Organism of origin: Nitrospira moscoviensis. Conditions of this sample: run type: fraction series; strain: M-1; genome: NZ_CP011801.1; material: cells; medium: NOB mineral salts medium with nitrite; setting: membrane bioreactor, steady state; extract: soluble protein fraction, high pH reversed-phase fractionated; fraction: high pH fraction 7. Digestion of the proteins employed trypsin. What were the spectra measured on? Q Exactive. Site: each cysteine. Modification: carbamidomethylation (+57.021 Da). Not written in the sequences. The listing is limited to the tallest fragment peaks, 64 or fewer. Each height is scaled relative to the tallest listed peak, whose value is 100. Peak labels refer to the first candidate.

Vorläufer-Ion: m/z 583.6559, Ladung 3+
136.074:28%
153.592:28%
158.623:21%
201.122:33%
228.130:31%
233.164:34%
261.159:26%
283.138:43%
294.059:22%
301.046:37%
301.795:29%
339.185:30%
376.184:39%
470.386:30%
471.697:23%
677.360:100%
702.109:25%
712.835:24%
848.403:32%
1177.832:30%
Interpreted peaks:
- y6, 677.360
- y6^2, 339.185
- b2 +LF, 261.159
- b3 +D, 376.184
- a2, 233.164
- int. PGQ, 283.138
Match: LFDIGGILATAPGQTFK
Conf.: about even
Neutral mass: 1747.946 Da